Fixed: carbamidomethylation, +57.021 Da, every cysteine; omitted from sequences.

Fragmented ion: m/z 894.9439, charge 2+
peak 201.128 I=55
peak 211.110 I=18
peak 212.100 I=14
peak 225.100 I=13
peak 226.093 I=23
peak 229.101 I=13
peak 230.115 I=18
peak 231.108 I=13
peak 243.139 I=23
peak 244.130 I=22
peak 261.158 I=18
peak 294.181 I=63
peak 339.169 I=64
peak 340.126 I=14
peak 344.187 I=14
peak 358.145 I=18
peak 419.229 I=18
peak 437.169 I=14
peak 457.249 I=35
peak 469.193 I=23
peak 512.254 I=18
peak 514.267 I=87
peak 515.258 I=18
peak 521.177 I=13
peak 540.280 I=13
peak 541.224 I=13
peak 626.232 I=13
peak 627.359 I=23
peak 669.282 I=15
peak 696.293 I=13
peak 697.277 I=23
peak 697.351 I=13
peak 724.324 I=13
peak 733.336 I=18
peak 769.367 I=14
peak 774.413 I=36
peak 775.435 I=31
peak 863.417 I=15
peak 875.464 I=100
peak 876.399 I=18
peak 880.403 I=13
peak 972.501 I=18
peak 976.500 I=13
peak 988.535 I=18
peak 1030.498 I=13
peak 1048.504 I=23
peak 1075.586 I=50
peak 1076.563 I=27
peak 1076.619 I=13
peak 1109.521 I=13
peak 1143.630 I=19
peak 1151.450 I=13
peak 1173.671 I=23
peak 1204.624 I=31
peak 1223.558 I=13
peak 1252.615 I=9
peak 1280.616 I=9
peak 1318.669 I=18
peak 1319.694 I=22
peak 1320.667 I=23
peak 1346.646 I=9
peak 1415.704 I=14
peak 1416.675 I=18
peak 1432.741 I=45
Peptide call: EVQNNESITFLGYFK - likely, 65% / EVQNNESLTFLGYFK - unlikely, 35%
Fragment ions (best match): {"b2-H2O+": 211.110, "internal-FL": 261.158, "y2+": 294.181, "b3-H2O+": 339.169, "internal-TFLG": 419.229, "y3+": 457.249, "y4+": 514.267, "y5+": 627.359, "b6-H2O+": 696.293, "b6-NH3+": 697.277, "y6+": 774.413, "y7+": 875.464, "y8+": 988.535, "y9+": 1075.586, "y10+": 1204.624, "y11+": 1318.669, "y12-NH3+": 1415.704}

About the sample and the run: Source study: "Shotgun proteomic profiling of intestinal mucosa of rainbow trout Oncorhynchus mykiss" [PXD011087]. The sample analysed here came from Oncorhynchus mykiss. The sample: material: posterior intestinal mucosa; treatment: mock exposure (sterile tryptic soya broth); time: 3 days post exposure; extract: FASP tryptic digest. Digested with trypsin. Instrument = TripleTOF 5600.